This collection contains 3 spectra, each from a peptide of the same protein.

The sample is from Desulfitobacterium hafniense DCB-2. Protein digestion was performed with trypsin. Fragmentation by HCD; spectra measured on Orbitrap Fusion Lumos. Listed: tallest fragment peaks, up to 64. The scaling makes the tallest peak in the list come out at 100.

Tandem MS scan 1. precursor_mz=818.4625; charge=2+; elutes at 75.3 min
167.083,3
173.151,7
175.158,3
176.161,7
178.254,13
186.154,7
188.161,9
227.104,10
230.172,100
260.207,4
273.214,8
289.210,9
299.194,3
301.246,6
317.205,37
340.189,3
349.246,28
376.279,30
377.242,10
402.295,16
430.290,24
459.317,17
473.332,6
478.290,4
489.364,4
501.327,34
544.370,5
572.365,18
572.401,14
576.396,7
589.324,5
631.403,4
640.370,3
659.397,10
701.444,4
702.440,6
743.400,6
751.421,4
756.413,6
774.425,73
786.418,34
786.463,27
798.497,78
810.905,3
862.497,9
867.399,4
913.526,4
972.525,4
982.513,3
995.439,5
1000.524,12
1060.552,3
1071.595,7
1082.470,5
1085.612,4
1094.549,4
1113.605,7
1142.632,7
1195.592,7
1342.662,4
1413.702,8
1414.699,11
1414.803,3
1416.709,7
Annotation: y1 +K[TMT6plex] at 376.279; y5 at 862.497; b1 +[TMT6plex]-S at 317.205; b2 +I at 430.290; b3 +A at 501.327; b4 +A at 572.365; b5 +S at 659.397; b6 +D at 774.425; b8 +PE at 1000.524; b9 +L at 1113.605; y2-64 at 459.317; y3-64 at 572.401; y4-64 at 701.444; y5-64 at 798.497; y6-64 at 913.526; y8-64 at 1071.595; y9-64 at 1142.632; b6-18 at 756.413; b8-18 at 982.513; a1 at 289.210; a2 at 402.295; a3 at 473.332; a4 at 544.370; a5 at 631.403; a8 at 972.525; a9 at 1085.612; p-64(2+) at 786.463; internal PEL at 340.189; cleaved tag at 230.172
Sequence: [TMT6plex]-SIAASDPELM[Oxidation]K[TMT6plex]
Confidence: 0.99

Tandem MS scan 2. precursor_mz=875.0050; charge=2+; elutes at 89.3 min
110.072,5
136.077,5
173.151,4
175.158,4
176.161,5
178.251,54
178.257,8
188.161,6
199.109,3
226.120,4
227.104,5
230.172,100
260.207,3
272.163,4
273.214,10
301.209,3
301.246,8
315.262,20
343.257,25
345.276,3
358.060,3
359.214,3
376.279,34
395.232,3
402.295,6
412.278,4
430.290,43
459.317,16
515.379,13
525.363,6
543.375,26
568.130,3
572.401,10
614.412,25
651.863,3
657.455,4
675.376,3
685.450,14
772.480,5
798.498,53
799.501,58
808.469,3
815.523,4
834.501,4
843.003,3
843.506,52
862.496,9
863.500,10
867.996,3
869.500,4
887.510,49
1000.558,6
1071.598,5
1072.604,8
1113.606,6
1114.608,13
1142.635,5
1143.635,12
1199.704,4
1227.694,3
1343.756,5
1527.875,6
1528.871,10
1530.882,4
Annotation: y1 +K[TMT6plex] at 376.279; y5 at 862.496; b1 +[TMT6plex]-L at 343.257; b2 +S at 430.290; b3 +I at 543.375; b4 +A at 614.412; b5 +A at 685.450; b6 +S at 772.480; b7 +D at 887.510; b9 +PE at 1113.606; y2-64 at 459.317; y3-64 at 572.401; y5-64 at 798.498; y7-64 at 1000.558; y8-64 at 1071.598; y9-64 at 1142.635; b2-18 at 412.278; b3-18 at 525.363; b7-18 at 869.500; a1 at 315.262; a2 at 402.295; a3 at 515.379; a5 at 657.455; p-64(2+) at 843.003; internal SIA at 272.163; cleaved tag at 230.172
Sequence: [TMT6plex]-LSIAASDPELM[Oxidation]K[TMT6plex]
Confidence: 0.98

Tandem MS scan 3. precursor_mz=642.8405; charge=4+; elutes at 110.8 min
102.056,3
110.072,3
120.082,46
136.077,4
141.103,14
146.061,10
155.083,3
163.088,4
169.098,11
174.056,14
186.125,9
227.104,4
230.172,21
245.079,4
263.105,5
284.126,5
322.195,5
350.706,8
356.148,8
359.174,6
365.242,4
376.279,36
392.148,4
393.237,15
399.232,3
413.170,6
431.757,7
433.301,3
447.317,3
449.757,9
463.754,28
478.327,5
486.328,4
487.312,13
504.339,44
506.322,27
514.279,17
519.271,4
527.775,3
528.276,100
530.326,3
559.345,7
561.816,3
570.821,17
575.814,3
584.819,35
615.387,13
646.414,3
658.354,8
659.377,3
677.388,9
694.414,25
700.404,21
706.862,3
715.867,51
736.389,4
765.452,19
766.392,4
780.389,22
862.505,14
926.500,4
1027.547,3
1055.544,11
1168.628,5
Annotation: y1 +K[TMT6plex] at 376.279; y2 +Q at 504.339; y3 +W[Trp->Kynurenin] at 694.414; y4 +A at 765.452; y5 +P at 862.505; y5(2+) at 431.757; b1 +[TMT6plex]-Y at 393.237; b2 +L at 506.322; b3(2+) +H at 322.195; b4 +G at 700.404; b4(2+) at 350.706; b5(2+) +P at 399.232; b6 +E at 926.500; b6(2+) at 463.754; b7 +E at 1055.544; b7(2+) at 528.276; b8 +I at 1168.628; b8(2+) at 584.819; b9(2+) +F at 658.354; b10(2+) +D at 715.867; b11(2+) +E at 780.389; y2-18 at 486.328; y2-17 at 487.312; y3-17 at 677.388; b7-18(2+) at 519.271; b8-18(2+) at 575.814; b10-18(2+) at 706.862; a1 at 365.242; a2 at 478.327; a3 at 615.387; a7 at 1027.547; internal PA-28 at 141.103; internal GP at 155.083; internal PA at 169.098; internal PE at 227.104; internal DE at 245.079; internal FD at 263.105; internal GPE at 284.126; internal PEE at 356.148; internal PAW[Trp->Kynurenin] at 359.174; internal FDE at 392.148; internal GPEE at 413.170; E immonium at 102.056; H immonium at 110.072; F immonium at 120.082; Y immonium at 136.077; cleaved tag at 230.172
Sequence: [TMT6plex]-YLHGPEEIFDEFPAW[Trp->Kynurenin]QK[TMT6plex]
Confidence: 0.90

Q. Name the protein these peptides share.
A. Peptidase M29 aminopeptidase II (Dhaf_2902, B8FYK2).

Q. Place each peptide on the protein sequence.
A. YLHGPEEIFDEFPAWQK (67-83), LSIAASDPELMK (97-108), SIAASDPELMK (98-108).

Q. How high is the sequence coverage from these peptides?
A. The covered part amounts to 29 of 409 residues (7%).